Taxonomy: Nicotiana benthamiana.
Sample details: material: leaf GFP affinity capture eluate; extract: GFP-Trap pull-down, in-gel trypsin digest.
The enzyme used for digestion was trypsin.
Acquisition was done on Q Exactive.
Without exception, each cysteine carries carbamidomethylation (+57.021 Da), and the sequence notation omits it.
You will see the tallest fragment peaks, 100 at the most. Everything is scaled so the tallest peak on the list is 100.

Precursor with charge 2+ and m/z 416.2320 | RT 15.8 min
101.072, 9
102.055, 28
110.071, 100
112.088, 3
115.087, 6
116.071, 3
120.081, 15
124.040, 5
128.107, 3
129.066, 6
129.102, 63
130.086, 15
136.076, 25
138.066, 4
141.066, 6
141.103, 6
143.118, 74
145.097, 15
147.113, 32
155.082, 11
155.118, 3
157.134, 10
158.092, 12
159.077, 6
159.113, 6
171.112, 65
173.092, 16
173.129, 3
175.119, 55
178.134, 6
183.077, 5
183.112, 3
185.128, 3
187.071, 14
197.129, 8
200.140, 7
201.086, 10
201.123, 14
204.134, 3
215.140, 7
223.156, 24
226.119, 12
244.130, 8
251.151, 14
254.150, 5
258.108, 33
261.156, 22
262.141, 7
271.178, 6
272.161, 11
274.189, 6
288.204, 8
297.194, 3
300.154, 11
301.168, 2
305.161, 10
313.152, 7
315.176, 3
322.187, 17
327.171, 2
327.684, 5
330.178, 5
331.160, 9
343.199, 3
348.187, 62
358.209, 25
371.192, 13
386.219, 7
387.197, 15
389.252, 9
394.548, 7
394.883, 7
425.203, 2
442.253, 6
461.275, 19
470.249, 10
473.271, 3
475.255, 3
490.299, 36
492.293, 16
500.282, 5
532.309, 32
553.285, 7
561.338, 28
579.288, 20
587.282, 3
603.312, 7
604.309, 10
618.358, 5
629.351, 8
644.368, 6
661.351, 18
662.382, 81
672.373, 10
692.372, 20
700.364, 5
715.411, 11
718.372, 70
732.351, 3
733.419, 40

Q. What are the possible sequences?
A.
1) LGEAISNK | 99%

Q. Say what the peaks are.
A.
* 102.06 = immonium E
* 129.10 = y1-H2O
* 130.09 = y1-NH3
* 143.12 = a2
* 147.11 = y1
* 171.11 = b2
* 244.13 = y2-NH3
* 258.11 = internal GEA
* 261.16 = y2
* 272.16 = a3
* 300.15 = b3
* 330.18 = y3-H2O
* 331.16 = y3-NH3
* 343.20 = a4
* 348.19 = y3
* 371.19 = b4
* 461.28 = y4
* 532.31 = y5
* 661.35 = y6
* 700.36 = y7-H2O
* 718.37 = y7

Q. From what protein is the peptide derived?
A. Uncharacterized protein LOC104243413 (LOC104243413, A0A1U7YCC5, Nicotiana sylvestris), residues 315 to 322 (not unique: other genes encoding it, 1).

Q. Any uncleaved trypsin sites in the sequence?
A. Count: 0.

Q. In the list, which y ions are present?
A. y1, y2, y3, y4, y5, y6 and y7.